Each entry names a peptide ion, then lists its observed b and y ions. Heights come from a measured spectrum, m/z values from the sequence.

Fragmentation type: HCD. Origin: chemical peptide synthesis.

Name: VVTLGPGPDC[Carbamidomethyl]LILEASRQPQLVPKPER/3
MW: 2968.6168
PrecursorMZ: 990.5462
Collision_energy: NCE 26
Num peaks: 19
175.12 11 y1
199.14 31 b2
300.19 66 b3
401.21 6 y3
413.28 6 b4
470.30 17 b5
626.36 11 y5
753.43 9 y13^2+
817.95 9 y14^2+
874.49 14 y15^2+
931.04 9 y16^2+
1063.63 6 y9
1067.59 9 y18^2+
1173.63 17 y20^2+
1202.14 17 y21^2+
1250.67 100 y22^2+
1279.18 94 y23^2+
1335.73 6 b13
1386.25 17 y25^2+

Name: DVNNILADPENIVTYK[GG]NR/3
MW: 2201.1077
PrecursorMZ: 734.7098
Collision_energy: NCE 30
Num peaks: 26
175.12 6 y1
215.10 17 b2
289.16 11 y2
329.15 15 b3
347.69 2 y4^2+
443.19 39 b4
447.74 5 y6^2+
531.30 18 y3
556.27 33 b5
669.36 4 b6
674.35 59 y10^2+
694.36 31 y4
731.87 12 y11^2+
740.39 3 b7
767.39 6 y12^2+
795.41 100 y5
823.93 19 y13^2+
855.42 5 b8
880.47 2 y14^2+
894.48 100 y6
1007.56 15 y7
1121.61 18 y8
1250.65 3 y9
1347.70 15 y10
1462.73 3 y11
1533.77 4 y12

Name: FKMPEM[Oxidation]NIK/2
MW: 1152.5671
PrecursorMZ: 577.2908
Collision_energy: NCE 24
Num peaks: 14
147.11 4 y1
276.17 71 b2
374.19 1 y6^2+
407.21 46 b3
439.71 7 y7^2+
503.76 16 y8^2+
504.26 8 b4
521.28 3 y4
633.31 2 b5
650.32 2 y5
747.37 96 y6
878.41 100 y7
894.38 2 b7
1007.47 5 b8